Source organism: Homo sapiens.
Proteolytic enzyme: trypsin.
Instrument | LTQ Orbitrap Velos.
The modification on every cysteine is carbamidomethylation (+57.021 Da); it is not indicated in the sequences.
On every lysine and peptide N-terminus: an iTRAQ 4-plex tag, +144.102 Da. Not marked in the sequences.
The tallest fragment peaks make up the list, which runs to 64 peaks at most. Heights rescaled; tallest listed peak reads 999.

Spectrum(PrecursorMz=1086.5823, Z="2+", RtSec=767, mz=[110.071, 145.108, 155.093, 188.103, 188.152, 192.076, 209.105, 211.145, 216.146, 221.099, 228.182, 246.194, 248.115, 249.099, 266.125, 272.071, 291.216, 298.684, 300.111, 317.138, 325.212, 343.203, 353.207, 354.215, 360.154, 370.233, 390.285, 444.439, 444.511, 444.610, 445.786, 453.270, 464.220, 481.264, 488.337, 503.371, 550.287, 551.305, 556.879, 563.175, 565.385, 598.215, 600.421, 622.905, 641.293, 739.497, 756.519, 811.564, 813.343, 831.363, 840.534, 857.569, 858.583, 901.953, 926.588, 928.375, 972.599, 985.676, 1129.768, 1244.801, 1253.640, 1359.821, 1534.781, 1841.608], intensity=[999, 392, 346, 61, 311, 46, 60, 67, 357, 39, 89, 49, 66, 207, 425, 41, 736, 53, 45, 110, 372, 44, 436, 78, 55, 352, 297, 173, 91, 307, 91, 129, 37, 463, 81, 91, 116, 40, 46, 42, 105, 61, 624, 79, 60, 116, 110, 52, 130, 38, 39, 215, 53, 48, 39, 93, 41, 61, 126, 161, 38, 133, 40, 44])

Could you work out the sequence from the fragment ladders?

Neutral mass 2171.150 Da (precursor m/z 1086.5823, 2+).

Series: y; read from: C-terminus; start: water plus a proton (19.018):
y1 291.216: +272.198 = K(+144.10)
y2 390.285: +99.069 = V
y3 503.371: +113.086 = L/I
y4 600.421: +97.050 = P
y5 756.519: +156.098 = R
y6 857.569: +101.050 = T
y7 1129.768: +272.199 = K(+144.10)
y8 1244.801: +115.033 = D
y9 1359.821: +115.020 = D
MH+ minus the last y ion: 812.34 = a gap that this step does not resolve

b series, read from the N-terminus, starting from a proton (1.007):
b1 216.146: +215.139 = A with the terminal +144.10
b2 353.207: +137.061 = H
b3 481.264: +128.057 = Q
b4 641.293: +160.029 = C(+57.02)
b6 813.343: +172.050 = a gap (could be D + G, in either order)
b7 928.375: +115.032 = D

That gives AHQC[172.050 Da]DDKTRPLVK; these steps do not settle the rest. Each L may be isoleucine.

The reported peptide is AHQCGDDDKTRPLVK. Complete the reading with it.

172.050: GD, 172.048 by calculation
Whole peptide: calculated 2171.148 Da, measured 2171.150.

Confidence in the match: 99%
Peak identities: immonium H (110.071) | y1+ (291.216) | y4+ (600.421) | b3+ (481.264) | b2+ (353.207) | int(HQ) (266.125) | tag ion (145.108) | a2+ (325.212) | b1+ (216.146) | a1+ (188.152) | y2+ (390.285) | y6+ (857.569) | y8+ (1244.801) | y9+ (1359.821) | b6+ (813.343) | a3+ (453.270) | y7+ (1129.768) | y5-NH3+ (739.497) | y5+ (756.519) | y7++ (565.385) | b7+ (928.375) | y3+ (503.371) | y8++ (622.905) | b2+ isotope (354.215) | int(PL) (211.145) | b4+ (641.293) | y6+ isotope (858.583) | y7-NH3++ (556.879) | y6-NH3+ (840.534)